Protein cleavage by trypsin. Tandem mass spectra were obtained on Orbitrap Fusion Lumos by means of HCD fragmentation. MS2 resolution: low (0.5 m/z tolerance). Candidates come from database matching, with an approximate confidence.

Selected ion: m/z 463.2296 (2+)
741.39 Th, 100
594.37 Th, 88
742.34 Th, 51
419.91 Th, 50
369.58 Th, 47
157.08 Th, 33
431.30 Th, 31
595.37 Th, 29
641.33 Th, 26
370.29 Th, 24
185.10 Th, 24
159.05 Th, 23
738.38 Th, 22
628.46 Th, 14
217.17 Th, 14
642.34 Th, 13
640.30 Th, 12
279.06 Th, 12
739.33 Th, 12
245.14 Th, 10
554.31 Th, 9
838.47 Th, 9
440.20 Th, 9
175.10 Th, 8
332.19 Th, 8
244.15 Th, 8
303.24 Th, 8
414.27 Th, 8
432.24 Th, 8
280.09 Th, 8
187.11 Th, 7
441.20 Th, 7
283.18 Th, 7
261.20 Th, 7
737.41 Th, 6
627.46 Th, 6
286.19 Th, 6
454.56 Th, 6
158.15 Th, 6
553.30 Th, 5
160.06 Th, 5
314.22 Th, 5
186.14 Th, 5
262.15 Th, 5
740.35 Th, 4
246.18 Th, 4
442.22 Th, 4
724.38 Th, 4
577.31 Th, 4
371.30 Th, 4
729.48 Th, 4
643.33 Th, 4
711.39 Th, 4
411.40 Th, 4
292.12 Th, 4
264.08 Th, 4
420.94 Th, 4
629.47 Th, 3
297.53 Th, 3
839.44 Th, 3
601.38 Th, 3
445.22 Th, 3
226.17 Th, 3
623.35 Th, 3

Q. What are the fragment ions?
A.
mz,ion
175.10,y1
303.24,y2
431.30,y3
594.37,y4
741.39,y5
838.47,y6
419.91,y6++
185.10,b2
332.19,b3
623.35,b5
286.19,y2-NH3
414.27,y3-NH3
577.31,y4-NH3
724.38,y5-NH3
314.22,b3-H2O
157.08,a2
432.24,y3 M+1
595.37,y4 M+1
742.34,y5 M+1
839.44,y6 M+1

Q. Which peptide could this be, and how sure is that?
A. SPFYQQR
Estimated probability: 0.99
Close rivals: none in contention

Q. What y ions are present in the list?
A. y1, y2, y3, y4, y5 and y6.

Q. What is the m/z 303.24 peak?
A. m/z 303.24 corresponds to y2, i.e. the last 2 residues (QR), charge 1+.

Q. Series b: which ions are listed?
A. b2, b3 and b5.

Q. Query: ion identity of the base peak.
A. Peak at m/z 741.39, assigned y5: the last 5 residues (FYQQR), charge 1+.